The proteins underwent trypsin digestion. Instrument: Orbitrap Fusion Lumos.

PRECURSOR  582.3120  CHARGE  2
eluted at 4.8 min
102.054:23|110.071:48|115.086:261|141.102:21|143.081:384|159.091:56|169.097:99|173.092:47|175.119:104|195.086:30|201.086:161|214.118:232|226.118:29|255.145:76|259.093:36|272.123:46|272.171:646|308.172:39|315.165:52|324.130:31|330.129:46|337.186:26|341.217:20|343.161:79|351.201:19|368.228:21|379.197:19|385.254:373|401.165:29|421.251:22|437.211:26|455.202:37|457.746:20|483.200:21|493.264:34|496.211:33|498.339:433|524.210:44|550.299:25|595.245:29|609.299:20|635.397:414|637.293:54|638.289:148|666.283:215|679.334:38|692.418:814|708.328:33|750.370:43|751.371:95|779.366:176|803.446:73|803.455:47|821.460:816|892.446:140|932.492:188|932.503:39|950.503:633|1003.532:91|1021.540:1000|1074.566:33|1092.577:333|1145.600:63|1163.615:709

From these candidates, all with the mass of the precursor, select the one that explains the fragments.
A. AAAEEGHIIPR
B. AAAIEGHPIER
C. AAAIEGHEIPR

Select A (AAAEEGHIIPR). The counts of b and y ions that match are 16 for A, 6 for B and 10 for C.

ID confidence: firm
Peak assignments:
* 1021.540 = y9
* 821.460 = y7
* 692.418 = y6
* 1163.615 = precursor
* 272.171 = y2
* 950.503 = y8
* 498.339 = y4
* 635.397 = y5
* 143.081 = b2
* 385.254 = y3
* 1092.577 = y10
* 115.086 = a2
* 214.118 = b3
* 666.283 = b7
* 932.492 = y8-H2O
* 779.366 = b8
* 201.086 = AE internal
* 638.289 = a7
* 892.446 = b9
* 175.119 = y1
* 751.371 = a8
* 1003.532 = y9-H2O
* 343.161 = b4
* 255.145 = y2-NH3
* 315.165 = a4
* 110.071 = imm(H)
* 173.092 = AE-CO internal
* 803.455 = y7-H2O
* 330.129 = AEE internal
* 272.123 = AAE internal
* 308.172 = GHI internal
* 259.093 = EE internal
* 1074.566 = y10-H2O
* 324.130 = EGH internal
* 195.086 = GH internal
* 401.165 = AAEE internal
* 437.211 = EGHI internal
* 102.054 = imm(E)
* 368.228 = y3-NH3